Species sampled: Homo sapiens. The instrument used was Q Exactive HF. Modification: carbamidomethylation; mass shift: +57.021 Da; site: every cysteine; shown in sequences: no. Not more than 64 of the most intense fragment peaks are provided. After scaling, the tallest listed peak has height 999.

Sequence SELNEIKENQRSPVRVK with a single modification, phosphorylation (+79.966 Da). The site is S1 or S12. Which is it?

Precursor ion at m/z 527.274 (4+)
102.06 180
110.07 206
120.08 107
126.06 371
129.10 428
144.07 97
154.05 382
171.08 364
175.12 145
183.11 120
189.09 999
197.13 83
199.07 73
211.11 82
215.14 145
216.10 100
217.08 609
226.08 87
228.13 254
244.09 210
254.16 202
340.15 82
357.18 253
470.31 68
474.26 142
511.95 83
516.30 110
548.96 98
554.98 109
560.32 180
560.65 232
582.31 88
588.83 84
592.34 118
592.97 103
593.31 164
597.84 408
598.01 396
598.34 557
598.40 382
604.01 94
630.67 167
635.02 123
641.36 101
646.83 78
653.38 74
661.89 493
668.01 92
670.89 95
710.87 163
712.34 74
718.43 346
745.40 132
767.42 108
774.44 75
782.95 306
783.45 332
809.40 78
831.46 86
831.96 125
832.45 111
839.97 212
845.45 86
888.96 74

site: S12 | peptide: SELNEIKENQRS(ph)PVRVK. ion(s): b2 at 217.08, y15+++ at 630.67 and y11++ at 710.87 | fits: S12 | does not fit: S1.

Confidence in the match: firm
Peak annotations: a2 (189.09), b2 (217.08), y10-H3PO4++ 13C (598.34), y11-H3PO4++ (661.89), y1-H2O (129.10), y10-H3PO4++ (597.84), y5 (598.40), y12-H3PO4++ (718.43), y13-H3PO4++ 13C (783.45), y13-H3PO4++ (782.95), int LN (228.13), int ELN (357.18), y14-H3PO4++ (839.97), int NE (244.09), imm. E (102.06), y15+++ (630.67), y14+++ 13C (593.31), y11++ (710.87), y11+++ (474.26), y12++ (767.42), y14+++ (592.97), int NE-CO (216.10), y9++ (582.31), int NE-H2O (226.08), int PV (197.13), y12+++ (511.95), y10++ (646.83), y14++ (888.96), b2-H2O (199.07)